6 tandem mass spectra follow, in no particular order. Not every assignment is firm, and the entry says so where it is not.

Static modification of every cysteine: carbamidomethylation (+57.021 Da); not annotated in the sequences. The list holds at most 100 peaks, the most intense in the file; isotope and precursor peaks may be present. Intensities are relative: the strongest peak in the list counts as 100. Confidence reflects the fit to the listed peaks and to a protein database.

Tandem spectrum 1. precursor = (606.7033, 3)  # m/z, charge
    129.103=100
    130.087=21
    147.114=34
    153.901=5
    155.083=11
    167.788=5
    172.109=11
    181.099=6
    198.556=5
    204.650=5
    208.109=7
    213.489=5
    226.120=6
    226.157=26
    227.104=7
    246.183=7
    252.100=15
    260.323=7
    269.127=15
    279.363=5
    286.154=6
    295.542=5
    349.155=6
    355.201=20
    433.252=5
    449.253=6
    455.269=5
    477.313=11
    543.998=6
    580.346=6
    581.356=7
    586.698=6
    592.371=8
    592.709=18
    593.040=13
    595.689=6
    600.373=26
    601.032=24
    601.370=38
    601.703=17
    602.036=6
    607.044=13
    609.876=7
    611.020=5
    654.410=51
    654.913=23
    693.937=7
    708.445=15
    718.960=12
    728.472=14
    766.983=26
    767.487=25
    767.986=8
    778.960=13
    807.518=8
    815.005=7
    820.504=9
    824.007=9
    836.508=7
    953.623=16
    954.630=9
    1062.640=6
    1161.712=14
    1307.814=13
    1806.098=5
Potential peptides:
#1 [Carbamyl]-KNPKPEKPKKPSVAVK | favoured
#2 K[Carbamyl]NPKPEKPKKPSVAVK | outside chance
Same sequence; the site is what is uncertain.
Marked peaks for the leading candidate:
- 147.114: y1+
- 246.183: y2+
- 600.373: y6+
- 728.472: y7+
- 953.623: y9+
- 477.313: y9++
- 1307.814: y12+
- 654.410: y12++
- 766.983: y14++
- 824.007: y15++
- 172.109: b1+
- 286.154: b2+
- 433.252: b7++
- 609.876: b10++
- 836.508: b15++
- 129.103: y1-H2O+
- 130.087: y1-NH3+
- 815.005: y15-H2O++
- 269.127: b2-NH3+
- 601.032: p-NH3+++
- 226.157: internal-PK
- 227.104: internal-PE
- 355.201: internal-KPE
- 580.346: internal-PKPEK
- 708.445: internal-PEKPKK
- 601.370: p-NH3+++ iso1
- 601.703: p-NH3+++ iso2
- 602.036: p-NH3+++ iso3
- 654.913: y12++ iso1
- 767.487: y14++ iso1
- 767.986: y14++ iso2
- 954.630: y9+ iso1

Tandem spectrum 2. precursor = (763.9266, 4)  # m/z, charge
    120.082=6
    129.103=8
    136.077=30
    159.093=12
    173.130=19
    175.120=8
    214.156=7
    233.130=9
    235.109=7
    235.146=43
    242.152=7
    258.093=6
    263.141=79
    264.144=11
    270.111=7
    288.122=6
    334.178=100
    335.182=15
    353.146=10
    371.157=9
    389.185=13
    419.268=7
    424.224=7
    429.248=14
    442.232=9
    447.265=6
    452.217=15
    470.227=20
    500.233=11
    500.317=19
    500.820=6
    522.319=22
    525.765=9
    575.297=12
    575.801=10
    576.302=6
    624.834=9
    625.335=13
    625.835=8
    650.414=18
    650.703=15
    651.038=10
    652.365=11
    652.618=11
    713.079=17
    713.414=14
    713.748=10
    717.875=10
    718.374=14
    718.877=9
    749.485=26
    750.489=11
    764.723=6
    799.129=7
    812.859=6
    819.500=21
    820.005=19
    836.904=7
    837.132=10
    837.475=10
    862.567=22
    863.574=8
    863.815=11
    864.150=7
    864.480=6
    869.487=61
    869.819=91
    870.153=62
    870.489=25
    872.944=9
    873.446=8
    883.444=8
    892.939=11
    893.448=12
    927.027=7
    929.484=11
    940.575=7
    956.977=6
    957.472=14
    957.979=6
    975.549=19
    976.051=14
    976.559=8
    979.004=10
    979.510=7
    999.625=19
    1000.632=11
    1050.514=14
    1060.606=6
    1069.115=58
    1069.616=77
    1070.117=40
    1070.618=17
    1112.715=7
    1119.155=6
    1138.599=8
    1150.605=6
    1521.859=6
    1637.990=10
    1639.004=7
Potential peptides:
#1 VYALPN[Deamidated]GTVPCNKPLSDLIHLVKPHIR | probable
#2 VYALPNGTVPCNKPLSDLIHLVKPHIR as its M+1 isotope | outside chance
The 1 Da shift has two readings: isotope or deamidation.
Marked peaks for the leading candidate:
- 175.120: y1+
- 522.319: y4+
- 650.414: y5+
- 749.485: y6+
- 862.567: y7+
- 999.625: y8+
- 500.317: y8++
- 1112.715: y9+
- 1637.990: y14+
- 819.500: y14++
- 940.575: y16++
- 1069.115: y18++
- 713.079: y18+++
- 837.132: y22+++
- 869.487: y23+++
- 263.141: b2+
- 334.178: b3+
- 447.265: b4+
- 1060.606: y18-NH3++
- 429.248: b4-H2O+
- 235.146: a2+
- 419.268: a4+
- 235.109: internal-YA
- 258.093: internal-PC
- 270.111: internal-PN[Deamidated]G
- 371.157: internal-PN[Deamidated]GT
- 470.227: internal-PN[Deamidated]GTV
- 500.233: internal-PCNK
- 136.077: Imm-Y
- 264.144: b2+ iso1
- 335.182: b3+ iso1
- 500.820: y8++ iso1
- 713.414: y18+++ iso1
- 713.748: y18+++ iso2
- 750.489: y6+ iso1
- 820.005: y14++ iso1
- 863.574: y7+ iso1
- 869.819: y23+++ iso1
- 870.153: y23+++ iso2
- 870.489: y23+++ iso3
- 1000.632: y8+ iso1
- 1069.616: y18++ iso1
- 1070.117: y18++ iso2
- 1070.618: y18++ iso3
- 1639.004: y14+ iso1

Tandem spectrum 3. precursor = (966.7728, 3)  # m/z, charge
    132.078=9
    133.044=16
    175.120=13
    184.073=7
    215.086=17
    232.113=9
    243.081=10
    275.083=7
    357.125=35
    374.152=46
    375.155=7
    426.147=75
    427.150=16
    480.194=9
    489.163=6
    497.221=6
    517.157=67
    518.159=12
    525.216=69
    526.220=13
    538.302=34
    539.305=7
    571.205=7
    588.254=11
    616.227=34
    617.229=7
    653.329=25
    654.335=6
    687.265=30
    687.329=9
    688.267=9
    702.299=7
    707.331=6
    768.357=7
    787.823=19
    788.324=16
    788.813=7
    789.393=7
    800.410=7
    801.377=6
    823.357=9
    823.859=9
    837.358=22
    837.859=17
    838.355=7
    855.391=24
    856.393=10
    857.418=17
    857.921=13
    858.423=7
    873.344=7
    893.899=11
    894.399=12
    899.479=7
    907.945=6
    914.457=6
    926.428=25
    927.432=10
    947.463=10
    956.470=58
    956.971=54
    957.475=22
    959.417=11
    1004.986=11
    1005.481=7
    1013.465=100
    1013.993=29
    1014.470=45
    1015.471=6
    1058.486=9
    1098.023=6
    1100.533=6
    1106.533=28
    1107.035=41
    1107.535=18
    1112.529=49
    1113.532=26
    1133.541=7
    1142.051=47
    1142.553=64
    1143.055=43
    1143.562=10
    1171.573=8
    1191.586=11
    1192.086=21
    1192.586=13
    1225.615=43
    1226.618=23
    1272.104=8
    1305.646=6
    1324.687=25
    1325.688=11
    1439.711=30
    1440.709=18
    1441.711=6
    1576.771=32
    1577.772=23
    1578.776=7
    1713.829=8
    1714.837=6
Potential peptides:
#1 CVN[Ammonia-loss]CVAWNPTHHDVLVSASDDYSLR | favoured
Marked peaks:
- 175.120: y1+
- 538.302: y4+
- 653.329: y5+
- 768.357: y6+
- 855.391: y7+
- 926.428: y8+
- 1013.465: y9+
- 1112.529: y10+
- 1225.615: y11+
- 1324.687: y12+
- 1439.711: y13+
- 1576.771: y14+
- 1713.829: y15+
- 857.418: y15++
- 907.945: y16++
- 956.470: y17++
- 1106.533: y19++
- 1142.051: y20++
- 1191.586: y21++
- 357.125: b3+
- 517.157: b4+
- 616.227: b5+
- 687.265: b6+
- 873.344: b7+
- 787.823: b13++
- 837.358: b14++
- 893.899: b15++
- 947.463: y17-H2O++
- 1004.986: y18-NH3++
- 1098.023: y19-NH3++
- 133.044: a1+
- 232.113: a2+
- 489.163: a4+
- 588.254: internal-PTHHD
- 687.329: internal-PTHHDV
- 518.159: b4+ iso1
- 539.305: y4+ iso1
- 617.229: b5+ iso1
- 654.335: y5+ iso1
- 688.267: b6+ iso1
- 788.324: b13++ iso1
- 837.859: b14++ iso1
- 838.355: b14++ iso2
- 856.393: y7+ iso1
- 857.921: y15++ iso1
- 858.423: y15++ iso2
- 894.399: b15++ iso1
- 927.432: y8+ iso1
- 956.971: y17++ iso1
- 957.475: y17++ iso2
- 1005.481: y18-NH3++ iso1
- 1014.470: y9+ iso1
- 1015.471: y9+ iso2
- 1107.035: y19++ iso1
- 1107.535: y19++ iso2
- 1113.532: y10+ iso1
- 1142.553: y20++ iso1
- 1143.055: y20++ iso2
- 1143.562: y20++ iso3
- 1192.086: y21++ iso1
- 1192.586: y21++ iso2
- 1226.618: y11+ iso1
- 1325.688: y12+ iso1
- 1440.709: y13+ iso1
- 1441.711: y13+ iso2
- 1577.772: y14+ iso1
- 1578.776: y14+ iso2
- 1714.837: y15+ iso1

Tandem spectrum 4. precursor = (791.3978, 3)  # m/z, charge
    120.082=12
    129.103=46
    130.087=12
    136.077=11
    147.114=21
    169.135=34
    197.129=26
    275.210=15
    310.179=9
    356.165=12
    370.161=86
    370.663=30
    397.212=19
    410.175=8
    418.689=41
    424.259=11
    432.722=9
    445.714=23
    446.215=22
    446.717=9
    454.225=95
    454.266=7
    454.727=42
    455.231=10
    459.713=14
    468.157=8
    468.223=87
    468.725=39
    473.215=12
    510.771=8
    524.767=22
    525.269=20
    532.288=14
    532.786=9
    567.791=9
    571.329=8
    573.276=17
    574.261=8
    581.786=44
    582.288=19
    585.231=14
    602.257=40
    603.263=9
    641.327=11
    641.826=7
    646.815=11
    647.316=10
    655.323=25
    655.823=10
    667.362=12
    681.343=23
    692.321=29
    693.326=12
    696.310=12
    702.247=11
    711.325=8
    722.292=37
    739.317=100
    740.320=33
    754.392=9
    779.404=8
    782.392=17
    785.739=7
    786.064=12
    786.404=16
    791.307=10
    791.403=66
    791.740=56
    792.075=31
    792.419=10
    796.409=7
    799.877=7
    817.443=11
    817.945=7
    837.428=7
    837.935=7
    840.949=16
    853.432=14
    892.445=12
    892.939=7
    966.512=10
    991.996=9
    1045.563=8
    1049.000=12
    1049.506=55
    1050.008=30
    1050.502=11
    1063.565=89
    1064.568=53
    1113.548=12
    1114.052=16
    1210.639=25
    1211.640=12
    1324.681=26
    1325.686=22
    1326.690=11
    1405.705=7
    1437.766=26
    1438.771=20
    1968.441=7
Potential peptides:
#1 [Carbamyl]-RGSEEHPVINFPLATHFSYK | probable
Marked peaks:
- 147.114: y1+
- 310.179: y2+
- 397.212: y3+
- 681.343: y5+
- 782.392: y6+
- 853.432: y7+
- 966.512: y8+
- 1063.565: y9+
- 532.288: y9++
- 1210.639: y10+
- 1324.681: y11+
- 1437.766: y12+
- 817.443: y14++
- 473.215: b4+
- 602.257: b5+
- 739.317: b6+
- 370.161: b6++
- 418.689: b7++
- 468.223: b8++
- 524.767: b9++
- 581.786: b10++
- 655.323: b11++
- 1113.548: b19++
- 129.103: y1-H2O+
- 130.087: y1-NH3+
- 1045.563: y9-H2O+
- 585.231: b5-NH3+
- 722.292: b6-NH3+
- 410.175: b7-NH3++
- 459.713: b8-NH3++
- 573.276: b10-NH3++
- 646.815: b11-NH3++
- 837.428: b15-H2O++
- 574.261: a5+
- 711.325: a6+
- 791.403: p+++
- 169.135: internal-PV-CO
- 197.129: internal-PV
- 424.259: internal-PVIN
- 571.329: internal-PVINF
- 667.362: internal-PLATHF
- 120.082: Imm-F
- 136.077: Imm-Y
- 370.663: b6++ iso1
- 468.725: b8++ iso1
- 525.269: b9++ iso1
- 532.786: y9++ iso1
- 582.288: b10++ iso1
- 603.263: b5+ iso1
- 647.316: b11-NH3++ iso1
- 655.823: b11++ iso1
- 740.320: b6+ iso1
- 791.740: p+++ iso1
- 792.075: p+++ iso2
- 817.945: y14++ iso1
- 837.935: b15-H2O++ iso1
- 1064.568: y9+ iso1
- 1114.052: b19++ iso1
- 1211.640: y10+ iso1
- 1325.686: y11+ iso1
- 1326.690: y11+ iso2
- 1438.771: y12+ iso1

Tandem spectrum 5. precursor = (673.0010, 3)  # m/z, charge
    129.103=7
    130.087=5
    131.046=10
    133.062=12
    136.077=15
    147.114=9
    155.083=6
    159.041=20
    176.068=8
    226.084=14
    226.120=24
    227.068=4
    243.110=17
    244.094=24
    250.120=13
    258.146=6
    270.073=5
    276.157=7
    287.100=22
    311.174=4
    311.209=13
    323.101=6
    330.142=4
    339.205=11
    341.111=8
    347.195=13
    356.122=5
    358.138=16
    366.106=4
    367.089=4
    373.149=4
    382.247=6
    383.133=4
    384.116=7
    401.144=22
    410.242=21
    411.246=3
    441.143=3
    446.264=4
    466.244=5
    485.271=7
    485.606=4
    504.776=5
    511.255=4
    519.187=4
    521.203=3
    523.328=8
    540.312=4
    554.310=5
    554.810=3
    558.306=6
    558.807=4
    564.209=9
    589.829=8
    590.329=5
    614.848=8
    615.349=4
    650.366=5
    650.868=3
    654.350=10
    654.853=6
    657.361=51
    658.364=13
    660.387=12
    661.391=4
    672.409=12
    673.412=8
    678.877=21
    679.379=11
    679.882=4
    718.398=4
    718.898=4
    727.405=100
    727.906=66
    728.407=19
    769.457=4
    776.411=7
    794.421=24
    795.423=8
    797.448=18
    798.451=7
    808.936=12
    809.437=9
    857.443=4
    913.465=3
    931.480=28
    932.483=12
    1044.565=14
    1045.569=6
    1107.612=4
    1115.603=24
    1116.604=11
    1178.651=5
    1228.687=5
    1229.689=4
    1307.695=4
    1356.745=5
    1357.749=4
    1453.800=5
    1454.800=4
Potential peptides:
#1 [Carbamyl]-DQNYPGAIAIHHPNVAEK | probable
Marked peaks:
- 147.114: y1+
- 276.157: y2+
- 347.195: y3+
- 446.264: y4+
- 657.361: y6+
- 794.421: y7+
- 931.480: y8+
- 466.244: y8++
- 1044.565: y9+
- 1115.603: y10+
- 558.306: y10++
- 1228.687: y11+
- 614.848: y11++
- 650.366: y12++
- 1356.745: y13+
- 678.877: y13++
- 1453.800: y14+
- 727.405: y14++
- 808.936: y15++
- 159.041: b1+
- 287.100: b2+
- 401.144: b3+
- 564.209: b4+
- 129.103: y1-H2O+
- 130.087: y1-NH3+
- 258.146: y2-H2O+
- 776.411: y7-H2O+
- 913.465: y8-H2O+
- 718.398: y14-H2O++
- 718.898: y14-NH3++
- 857.443: y16-NH3++
- 270.073: b2-NH3+
- 383.133: b3-H2O+
- 384.116: b3-NH3+
- 131.046: a1+
- 373.149: a3+
- 155.083: internal-PG
- 226.120: internal-PGA
- 243.110: internal-QN
- 311.174: internal-PNV
- 339.205: internal-PGAI
- 410.242: internal-PGAIA
- 511.255: internal-PNVAE
- 523.328: internal-PGAIAI
- 136.077: Imm-Y
- 411.246: internal-PGAIA iso1
- 558.807: y10++ iso1
- 615.349: y11++ iso1
- 650.868: y12++ iso1
- 658.364: y6+ iso1
- 679.379: y13++ iso1
- 679.882: y13++ iso2
- 727.906: y14++ iso1
- 728.407: y14++ iso2
- 795.423: y7+ iso1
- 809.437: y15++ iso1
- 932.483: y8+ iso1
- 1045.569: y9+ iso1
- 1116.604: y10+ iso1
- 1229.689: y11+ iso1
- 1357.749: y13+ iso1
- 1454.800: y14+ iso1

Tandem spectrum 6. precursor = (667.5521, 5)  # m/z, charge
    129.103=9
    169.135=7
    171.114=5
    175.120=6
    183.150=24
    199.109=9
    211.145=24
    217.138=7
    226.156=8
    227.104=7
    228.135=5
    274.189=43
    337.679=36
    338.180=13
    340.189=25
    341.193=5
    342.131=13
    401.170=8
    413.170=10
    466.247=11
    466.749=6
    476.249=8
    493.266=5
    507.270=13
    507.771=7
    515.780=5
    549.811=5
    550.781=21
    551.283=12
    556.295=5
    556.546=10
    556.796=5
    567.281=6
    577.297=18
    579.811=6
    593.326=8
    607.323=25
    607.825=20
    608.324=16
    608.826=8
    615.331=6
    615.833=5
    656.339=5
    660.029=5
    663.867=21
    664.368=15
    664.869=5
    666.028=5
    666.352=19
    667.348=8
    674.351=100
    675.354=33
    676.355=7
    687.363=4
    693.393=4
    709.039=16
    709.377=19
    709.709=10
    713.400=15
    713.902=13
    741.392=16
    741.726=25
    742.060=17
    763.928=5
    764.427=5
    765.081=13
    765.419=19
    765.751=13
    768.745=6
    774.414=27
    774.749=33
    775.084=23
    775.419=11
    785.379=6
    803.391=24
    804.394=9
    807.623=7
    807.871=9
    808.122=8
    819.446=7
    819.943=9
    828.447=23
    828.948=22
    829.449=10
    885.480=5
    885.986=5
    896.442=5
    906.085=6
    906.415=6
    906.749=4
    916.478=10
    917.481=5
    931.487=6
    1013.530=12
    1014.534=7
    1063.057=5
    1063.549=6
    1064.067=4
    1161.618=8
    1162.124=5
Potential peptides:
#1 N[Deamidated]GPKKPQPDHILVTEPKDEPVPLEPTSDVR | probable
Marked peaks:
- 175.120: y1+
- 274.189: y2+
- 476.249: y4+
- 577.297: y5+
- 674.351: y6+
- 337.679: y6++
- 803.391: y7+
- 916.478: y8+
- 1013.530: y9+
- 507.270: y9++
- 550.781: b10++
- 607.323: b11++
- 663.867: b12++
- 713.400: b13++
- 763.928: b14++
- 828.447: b15++
- 1063.057: b19++
- 709.039: b19+++
- 741.392: b20+++
- 774.414: b21+++
- 656.339: y6-H2O+
- 785.379: y7-H2O+
- 819.446: b15-H2O++
- 171.114: internal-PT-CO
- 183.150: internal-PL-CO
- 199.109: internal-PT
- 211.145: internal-PL
- 226.156: internal-PK
- 227.104: internal-EP
- 340.189: internal-PLE
- 342.131: internal-DEP
- 401.170: internal-PTSD
- 567.281: internal-PKDEP
- 666.352: internal-PKDEPV
- 338.180: y6++ iso1
- 341.193: internal-PLE iso1
- 507.771: y9++ iso1
- 551.283: b10++ iso1
- 607.825: b11++ iso1
- 608.324: b11++ iso2
- 608.826: b11++ iso3
- 664.368: b12++ iso1
- 664.869: b12++ iso2
- 675.354: y6+ iso1
- 676.355: y6+ iso2
- 709.377: b19+++ iso1
- 709.709: b19+++ iso2
- 713.902: b13++ iso1
- 741.726: b20+++ iso1
- 742.060: b20+++ iso2
- 764.427: b14++ iso1
- 774.749: b21+++ iso1
- 775.084: b21+++ iso2
- 775.419: b21+++ iso3
- 804.394: y7+ iso1
- 819.943: b15-H2O++ iso1
- 828.948: b15++ iso1
- 829.449: b15++ iso2
- 917.481: y8+ iso1
- 1014.534: y9+ iso1

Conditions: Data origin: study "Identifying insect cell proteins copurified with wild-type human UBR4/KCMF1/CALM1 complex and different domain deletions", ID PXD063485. This one is from Trichoplusia ni. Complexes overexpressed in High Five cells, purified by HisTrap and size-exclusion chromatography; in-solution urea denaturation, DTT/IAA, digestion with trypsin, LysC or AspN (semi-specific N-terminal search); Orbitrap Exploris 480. Recorded for this sample: strain: High Five cells; material: purified recombinant human UBR4/KCMF1/CALM1 complex with copurified insect proteins; extract: HisTrap affinity and size-exclusion purification. Digestion enzyme: trypsin. Recorded with HCD fragmentation (instrument: Orbitrap Exploris 480).